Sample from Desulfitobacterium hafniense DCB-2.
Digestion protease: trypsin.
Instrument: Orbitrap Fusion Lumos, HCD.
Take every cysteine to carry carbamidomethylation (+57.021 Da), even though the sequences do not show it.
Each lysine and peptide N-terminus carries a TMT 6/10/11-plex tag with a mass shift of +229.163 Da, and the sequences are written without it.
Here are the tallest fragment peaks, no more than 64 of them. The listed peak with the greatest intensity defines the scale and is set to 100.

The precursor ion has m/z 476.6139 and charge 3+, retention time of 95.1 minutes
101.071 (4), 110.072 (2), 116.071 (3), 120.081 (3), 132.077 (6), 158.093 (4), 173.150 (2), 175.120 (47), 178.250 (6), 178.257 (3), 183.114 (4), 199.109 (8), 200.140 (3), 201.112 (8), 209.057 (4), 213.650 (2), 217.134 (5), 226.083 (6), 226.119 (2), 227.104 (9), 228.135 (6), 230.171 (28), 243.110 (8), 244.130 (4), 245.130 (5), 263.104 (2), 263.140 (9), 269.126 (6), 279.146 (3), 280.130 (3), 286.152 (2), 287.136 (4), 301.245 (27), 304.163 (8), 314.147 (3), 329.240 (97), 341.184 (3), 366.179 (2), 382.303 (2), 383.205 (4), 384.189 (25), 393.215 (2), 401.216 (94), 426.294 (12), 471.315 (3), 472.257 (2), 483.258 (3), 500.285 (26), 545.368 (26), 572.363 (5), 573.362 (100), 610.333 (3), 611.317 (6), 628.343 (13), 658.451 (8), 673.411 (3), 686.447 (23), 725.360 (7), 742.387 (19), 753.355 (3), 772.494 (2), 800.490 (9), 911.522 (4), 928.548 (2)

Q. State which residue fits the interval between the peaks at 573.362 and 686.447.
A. The difference is 113.085, which corresponds to leucine or isoleucine (L/I), residue mass 113.084.

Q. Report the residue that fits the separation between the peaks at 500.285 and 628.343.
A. The distance between the peaks is 128.058, which fits the residue mass of glutamine (Q), 128.059.

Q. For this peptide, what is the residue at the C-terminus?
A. R (arginine).

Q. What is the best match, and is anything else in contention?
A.
1. VPFLNQVPER | 99%

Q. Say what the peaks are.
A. 101.071 [imm(Q)], 120.081 [imm(F)], 158.093 [y1-NH3], 175.120 [y1], 199.109 [internal-PE-CO], 200.140 [internal-LN-CO], 201.112 [y3(2+)], 217.134 [internal-PF-CO], 227.104 [internal-PE], 228.135 [internal-LN], 230.171 [intact tag], 243.110 [internal-NQ], 245.130 [internal-PF], 286.152 [y2-H2O], 287.136 [y2-NH3], 301.245 [a1], 304.163 [y2], 329.240 [b1], 383.205 [y3-H2O], 384.189 [y3-NH3], 401.216 [y3], 426.294 [b2], 472.257 [internal-PFLN], 483.258 [y4-NH3], 500.285 [y4], 545.368 [a3], 573.362 [b3], 610.333 [y5-H2O], 611.317 [y5-NH3], 628.343 [y5], 658.451 [a4], 686.447 [b4], 725.360 [y6-NH3], 742.387 [y6], 772.494 [a5], 800.490 [b5], 911.522 [b6-NH3], 928.548 [b6]

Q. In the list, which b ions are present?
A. b1, b2, b3, b4, b5 and b6.